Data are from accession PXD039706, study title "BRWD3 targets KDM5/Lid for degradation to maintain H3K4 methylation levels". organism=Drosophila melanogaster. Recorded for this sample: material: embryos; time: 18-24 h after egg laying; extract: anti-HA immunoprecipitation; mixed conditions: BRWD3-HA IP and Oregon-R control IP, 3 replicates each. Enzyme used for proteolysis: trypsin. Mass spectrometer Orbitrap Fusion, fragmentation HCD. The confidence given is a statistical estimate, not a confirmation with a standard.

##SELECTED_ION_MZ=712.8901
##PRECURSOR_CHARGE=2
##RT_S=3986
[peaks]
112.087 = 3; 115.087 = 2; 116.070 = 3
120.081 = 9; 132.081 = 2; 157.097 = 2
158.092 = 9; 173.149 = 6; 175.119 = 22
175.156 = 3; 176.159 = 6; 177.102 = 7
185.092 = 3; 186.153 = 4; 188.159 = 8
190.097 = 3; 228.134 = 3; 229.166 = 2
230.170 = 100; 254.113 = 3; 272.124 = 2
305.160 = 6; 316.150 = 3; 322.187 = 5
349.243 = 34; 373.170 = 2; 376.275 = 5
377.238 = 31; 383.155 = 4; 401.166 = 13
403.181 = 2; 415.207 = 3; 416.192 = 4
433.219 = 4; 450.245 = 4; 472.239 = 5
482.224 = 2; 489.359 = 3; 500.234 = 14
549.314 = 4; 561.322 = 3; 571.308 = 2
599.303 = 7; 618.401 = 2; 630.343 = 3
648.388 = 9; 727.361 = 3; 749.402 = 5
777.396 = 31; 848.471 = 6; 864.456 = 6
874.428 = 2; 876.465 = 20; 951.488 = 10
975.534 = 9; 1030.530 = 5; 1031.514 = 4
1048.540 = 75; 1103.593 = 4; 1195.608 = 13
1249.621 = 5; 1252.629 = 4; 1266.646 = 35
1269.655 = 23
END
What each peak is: 175.119 is y1 | 322.187 is y2 | 450.245 is y3 | 549.314 is y4 | 648.388 is y5 | 864.456 is y7 | 951.488 is y8 | 1048.540 is y9 | 377.238 is b1 | 561.322 is b3 | 777.396 is b5 | 876.465 is b6 | 975.534 is b7 | 1103.593 is b8 | 158.092 is y1-NH3 | 305.160 is y2-NH3 | 433.219 is y3-NH3 | 1030.530 is y9-H2O | 1031.514 is y9-NH3 | 630.343 is b4-H2O | 349.243 is a1 | 749.402 is a5 | 848.471 is a6 | 157.097 is internal PS-CO | 185.092 is internal PS | 228.134 is internal VQ | 254.113 is internal PSS-H2O | 272.124 is internal PSS | 316.150 is internal SEV | 401.166 is internal PSSE | 403.181 is internal SSEV | 500.234 is internal PSSEV | 599.303 is internal PSSEVV | 112.087 is immonium R-NH3 | 120.081 is immonium F | 230.170 is whole tag
Proposed sequence: [TMT6plex]-FPSSEVVQFR (prob. 99%)
Mods: a TMT 6/10/11-plex tag on the N-terminus | Elemental formula: C63[13C]4H102N15[15N]O18 | Calculated mass: 1423.7663 Da | Precursor error: -0.4 ppm | Backbone bonds with an ion: 8 of 9 | Observed mass: 1423.766 Da | Residues whose order the peaks leave open: S4-E5